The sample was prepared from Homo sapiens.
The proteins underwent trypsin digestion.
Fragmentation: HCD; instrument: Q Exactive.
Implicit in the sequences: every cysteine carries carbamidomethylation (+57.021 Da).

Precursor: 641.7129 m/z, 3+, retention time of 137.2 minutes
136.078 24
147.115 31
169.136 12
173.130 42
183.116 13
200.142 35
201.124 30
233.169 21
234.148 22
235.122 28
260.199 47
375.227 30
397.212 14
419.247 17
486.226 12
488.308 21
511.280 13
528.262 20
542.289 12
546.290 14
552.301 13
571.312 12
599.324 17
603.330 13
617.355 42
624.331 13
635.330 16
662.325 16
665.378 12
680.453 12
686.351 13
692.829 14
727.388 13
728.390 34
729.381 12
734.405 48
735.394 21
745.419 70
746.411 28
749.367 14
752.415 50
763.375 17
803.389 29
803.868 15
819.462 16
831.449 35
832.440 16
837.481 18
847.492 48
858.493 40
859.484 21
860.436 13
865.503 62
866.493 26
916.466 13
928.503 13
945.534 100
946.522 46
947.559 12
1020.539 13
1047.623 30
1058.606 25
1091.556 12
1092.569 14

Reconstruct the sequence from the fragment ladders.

The precursor at m/z 641.7129, charge 3+, has a neutral mass of 1922.117 Da.

With water plus a proton (19.018) as the starting point, the y ladder from the C-terminus reads:
y1 147.115: +128.097 = K
y2 260.199: +113.084 = L/I
y3 375.227: +115.028 = D
y4 488.308: +113.081 = L/I
y5 617.355: +129.047 = E
y6 745.419: +128.064 = Q
y7 858.493: +113.074 = L/I
y8 945.534: +87.041 = S
y9 1058.606: +113.072 = L/I
Final y -> MH+: 864.52 = an open gap

b series from the N-terminal end, starting value H+ (1.007):
b? 419.247: +418.240 = an open gap
b? 665.378: +246.131 = a gap, perhaps F + V
b? 752.415: +87.037 = S
b? 865.503: +113.088 = L/I

Reading, N- to C-terminus: {418.240}{246.131}SLLSLQELDLK (unresolved stretches are given as masses). L is written for L/I.

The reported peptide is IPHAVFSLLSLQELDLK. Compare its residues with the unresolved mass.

The gap of 418.240 is IPHA, calculated 418.233.
The gap of 246.131 is VF, calculated 246.137.
The whole peptide comes to 1922.088 Da, against 1922.117 measured.

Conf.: secure, 99%
Explained peaks: 147.115: y1 +K, 260.199: y2 +L, 375.227: y3 +D, 488.308: y4 +L, 617.355: y5 +E, 745.419: y6 +Q, 858.493: y7 +L, 945.534: y8 +S, 1058.606: y9 +L, 419.247: b4, 665.378: b6 +VF, 752.415: b7 +S, 865.503: b8 +L, 832.440: b15(2+), 727.388: y6-H2O, 728.390: y6-NH3, 928.503: y8-NH3, 201.124: b4-H2O(2+), 734.405: b7-H2O, 847.492: b8-H2O, 1047.623: b10-H2O, 235.122: int PH, 486.226: int QELD, 552.301: int PHAVF